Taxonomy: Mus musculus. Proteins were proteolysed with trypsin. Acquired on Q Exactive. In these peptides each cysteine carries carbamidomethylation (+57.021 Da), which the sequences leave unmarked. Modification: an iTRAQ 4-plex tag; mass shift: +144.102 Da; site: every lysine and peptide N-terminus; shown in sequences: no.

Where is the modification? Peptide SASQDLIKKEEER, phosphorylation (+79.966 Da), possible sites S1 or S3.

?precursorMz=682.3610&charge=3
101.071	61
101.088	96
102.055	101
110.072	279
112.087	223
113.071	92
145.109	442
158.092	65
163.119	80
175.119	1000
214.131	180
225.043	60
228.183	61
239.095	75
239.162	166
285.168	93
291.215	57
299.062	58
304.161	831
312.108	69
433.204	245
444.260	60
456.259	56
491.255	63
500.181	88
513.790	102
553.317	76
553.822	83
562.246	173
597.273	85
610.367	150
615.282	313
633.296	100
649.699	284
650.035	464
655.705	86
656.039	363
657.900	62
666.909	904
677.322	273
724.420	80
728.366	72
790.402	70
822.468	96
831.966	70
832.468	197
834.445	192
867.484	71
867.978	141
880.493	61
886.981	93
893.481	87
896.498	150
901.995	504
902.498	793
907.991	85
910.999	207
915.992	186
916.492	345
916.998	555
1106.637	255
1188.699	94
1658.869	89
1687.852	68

The answer is S1, corresponding to S[+79.9663]ASQDLIKKEEER. b1 at 312.108, y11²⁺ at 831.966 and y12²⁺ at 867.484 can be explained by S1 but not by S3.

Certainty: 99%
Labelled peaks: 101.071: imm. Q | 102.055: imm. E | 112.087: imm. R-NH3 | 145.109: cleaved tag | 158.092: y1-NH3 | 175.119: y1 | 285.168: b2-H3PO4 | 304.161: y2 | 312.108: b1 | 433.204: y3 | 553.822: y6²⁺ | 562.246: y4 | 610.367: y7²⁺ | 615.282: b5-H3PO4 | 649.699: precursor-H3PO4³⁺ | 650.035: precursor-H3PO4³⁺+i | 657.900: y8-H2O²⁺ | 666.909: y8²⁺ | 724.420: y9²⁺ | 728.366: b6-H3PO4 | 822.468: b11-H3PO4²⁺ | 831.966: y11²⁺ | 834.445: y5 | 867.484: y12²⁺ | 867.978: y12²⁺+i | 1106.637: y6